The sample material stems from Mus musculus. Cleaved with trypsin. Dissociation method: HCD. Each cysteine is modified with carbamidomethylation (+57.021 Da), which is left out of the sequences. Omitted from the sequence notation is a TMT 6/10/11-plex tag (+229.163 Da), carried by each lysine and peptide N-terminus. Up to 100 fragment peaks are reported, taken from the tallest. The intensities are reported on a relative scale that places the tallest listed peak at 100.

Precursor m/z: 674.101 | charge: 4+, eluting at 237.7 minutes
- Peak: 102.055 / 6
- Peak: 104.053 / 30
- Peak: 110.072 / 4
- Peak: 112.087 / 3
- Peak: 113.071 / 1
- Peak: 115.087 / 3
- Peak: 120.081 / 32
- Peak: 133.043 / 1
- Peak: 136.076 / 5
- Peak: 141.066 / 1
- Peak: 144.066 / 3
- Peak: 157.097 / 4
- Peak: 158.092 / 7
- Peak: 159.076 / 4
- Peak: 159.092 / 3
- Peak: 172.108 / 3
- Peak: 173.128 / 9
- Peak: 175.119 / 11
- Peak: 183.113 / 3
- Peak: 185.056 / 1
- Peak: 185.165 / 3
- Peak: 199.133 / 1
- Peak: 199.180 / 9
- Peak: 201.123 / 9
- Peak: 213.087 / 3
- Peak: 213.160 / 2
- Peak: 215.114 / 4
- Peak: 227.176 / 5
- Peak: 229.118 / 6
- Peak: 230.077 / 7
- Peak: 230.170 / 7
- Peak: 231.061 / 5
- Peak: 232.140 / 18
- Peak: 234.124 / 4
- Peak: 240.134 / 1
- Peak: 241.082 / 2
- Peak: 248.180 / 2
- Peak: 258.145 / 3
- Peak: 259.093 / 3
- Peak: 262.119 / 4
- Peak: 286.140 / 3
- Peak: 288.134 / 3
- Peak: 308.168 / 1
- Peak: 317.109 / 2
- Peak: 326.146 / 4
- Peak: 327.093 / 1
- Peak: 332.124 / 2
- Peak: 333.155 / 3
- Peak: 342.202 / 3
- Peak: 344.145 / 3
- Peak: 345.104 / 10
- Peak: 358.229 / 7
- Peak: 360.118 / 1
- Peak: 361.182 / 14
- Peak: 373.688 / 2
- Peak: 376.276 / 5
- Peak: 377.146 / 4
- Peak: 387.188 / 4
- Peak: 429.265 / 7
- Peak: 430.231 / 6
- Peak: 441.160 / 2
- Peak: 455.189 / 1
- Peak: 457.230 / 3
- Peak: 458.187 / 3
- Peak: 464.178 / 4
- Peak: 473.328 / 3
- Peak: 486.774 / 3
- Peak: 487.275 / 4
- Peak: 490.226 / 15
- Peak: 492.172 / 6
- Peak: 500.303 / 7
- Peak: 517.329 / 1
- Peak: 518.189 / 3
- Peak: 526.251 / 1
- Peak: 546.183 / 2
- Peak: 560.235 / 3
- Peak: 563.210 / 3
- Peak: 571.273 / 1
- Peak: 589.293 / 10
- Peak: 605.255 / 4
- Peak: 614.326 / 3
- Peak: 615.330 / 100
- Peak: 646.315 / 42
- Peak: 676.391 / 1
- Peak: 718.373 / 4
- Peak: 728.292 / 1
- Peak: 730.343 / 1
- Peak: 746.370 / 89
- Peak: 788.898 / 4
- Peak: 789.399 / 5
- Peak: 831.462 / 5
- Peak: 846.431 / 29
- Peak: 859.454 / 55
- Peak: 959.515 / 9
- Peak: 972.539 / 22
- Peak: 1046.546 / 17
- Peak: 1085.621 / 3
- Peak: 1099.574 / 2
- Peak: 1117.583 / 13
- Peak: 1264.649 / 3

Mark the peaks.
102.055 [imm(E)], 104.053 [imm(M)], 112.087 [imm(R-NH3)], 120.081 [imm(F)], 141.066 [internal AS-H2O], 157.097 [internal GV], 158.092 [y1-NH3], 159.076 [internal AS], 173.128 [internal SI-CO], 175.119 [y1], 183.113 [internal SI-H2O], 185.165 [internal IV-CO], 199.180 [internal IL-CO], 201.123 [internal SI], 213.160 [internal IV], 215.114 [y2-NH3], 227.176 [internal IL], 229.118 [internal LD], 230.077 [internal DN], 230.170 [whole tag], 231.061 [internal DD], 232.140 [y2], 234.124 [internal NF-CO], 240.134 [internal VTG-H2O], 241.082 [internal EE-H2O], 258.145 [internal VTG], 259.093 [internal EE], 262.119 [internal NF], 286.140 [internal GVE], 333.155 [internal NFA], 342.202 [internal LLD], 344.145 [internal LDD], 345.104 [internal DDN], 358.229 [b1], 361.182 [y3], 377.146 [internal DNF], 387.188 [internal TGVE], 429.265 [b2], 457.230 [internal LLDD], 458.187 [internal LDDN], 490.226 [y4], 492.172 [internal DDNF], 500.303 [b3], 589.293 [y5], 615.330 [b4], 646.315 [y6], 718.373 [a5], 730.343 [y7-NH3], 746.370 [b5], 831.462 [a6], 846.431 [y8], 859.454 [b6], 959.515 [y9], 972.539 [b7], 1046.546 [y10], 1085.621 [b8], 1099.574 [y11-H2O], 1117.583 [y11], 1264.649 [y12]

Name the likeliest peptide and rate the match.
QAADMILLDDNFASIVTGVEEGR
Match confidence: 99%

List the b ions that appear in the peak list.
b1, b2, b3, b4, b5, b6, b7 and b8.